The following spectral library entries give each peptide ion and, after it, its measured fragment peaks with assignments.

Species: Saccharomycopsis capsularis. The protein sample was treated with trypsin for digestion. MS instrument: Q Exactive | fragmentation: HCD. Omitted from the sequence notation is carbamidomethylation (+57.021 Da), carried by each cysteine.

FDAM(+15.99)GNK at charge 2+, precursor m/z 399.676
• 101.071:10
• 103.054:20
• 110.071:103
• 116.070:11
• 118.052:16
• 120.081:415 imm. F
• 122.096:38
• 127.086:17
• 129.102:100 y1-H2O
• 130.086:20 y1-NH3
• 133.076:999
• 136.076:28
• 138.055:15
• 141.066:12
• 147.112:36 y1
• 155.081:37
• 156.076:20
• 165.138:27
• 175.118:15
• 187.107:11
• 213.086:17
• 217.096:36
• 223.155:29
• 226.119:14
• 230.113:194
• 235.105:42 a2
• 244.129:12 y2-NH3
• 244.165:13
• 251.149:29
• 261.155:14 y2
• 263.102:29 b2
• 270.109:12
• 283.141:12
• 287.134:85
• 318.176:23 y3
• 465.212:13 y4
• 472.250:47 y5-CH4SO
• 536.248:32 y5
• 587.274:37 y6-CH4SO
• 651.270:31 y6
ID confidence: 0.99